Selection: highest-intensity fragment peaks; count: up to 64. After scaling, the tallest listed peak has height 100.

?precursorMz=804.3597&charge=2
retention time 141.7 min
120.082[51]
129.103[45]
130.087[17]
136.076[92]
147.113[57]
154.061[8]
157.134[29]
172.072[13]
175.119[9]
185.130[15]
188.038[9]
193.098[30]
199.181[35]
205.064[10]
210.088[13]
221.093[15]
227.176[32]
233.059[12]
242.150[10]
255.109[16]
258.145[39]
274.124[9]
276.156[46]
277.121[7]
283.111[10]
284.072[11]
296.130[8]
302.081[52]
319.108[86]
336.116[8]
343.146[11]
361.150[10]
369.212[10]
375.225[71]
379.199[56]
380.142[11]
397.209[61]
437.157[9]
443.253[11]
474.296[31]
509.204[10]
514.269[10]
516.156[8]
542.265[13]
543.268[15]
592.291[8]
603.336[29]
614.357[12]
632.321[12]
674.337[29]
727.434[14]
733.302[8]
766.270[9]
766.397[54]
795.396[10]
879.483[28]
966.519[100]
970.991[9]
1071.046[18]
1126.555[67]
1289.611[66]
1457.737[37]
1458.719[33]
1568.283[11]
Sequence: NGM[Oxidation]YC[Carbamidomethyl]SLYEVVEK [secure]
PTMs: oxidation on M3 and carbamidomethylation on C5 | Precursor mass error: +2.6 ppm | Cleavages seen: 11 of 12 | Protein match: Protein TASOR (TASOR, Q9UK61) | Measured neutral mass: 1606.705 Da | Order taken from the database: N1-G2
Matched peaks: [(129.10, "y1-H2O"), (130.09, "y1-NH3"), (136.08, "imm Y"), (147.11, "y1"), (154.06, "b2-H2O"), (172.07, "b2"), (205.06, "internal GM[Oxidation]"), (255.11, "b3-CH4SO"), (258.15, "y2-H2O"), (276.16, "y2"), (302.08, "b3-NH3"), (319.11, "b3"), (375.23, "y3"), (474.30, "y4"), (603.34, "y5"), (766.40, "y6"), (879.48, "y7"), (966.52, "y8"), (1126.56, "y9"), (1289.61, "y10")]

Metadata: The sample analysed here came from Homo sapiens. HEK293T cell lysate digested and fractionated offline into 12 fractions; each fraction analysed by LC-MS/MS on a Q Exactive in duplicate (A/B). The sample: strain: HEK293T; material: cells; method: Q Exactive, data-dependent MS/MS. Digest: trypsin. The method of fragmentation was HCD.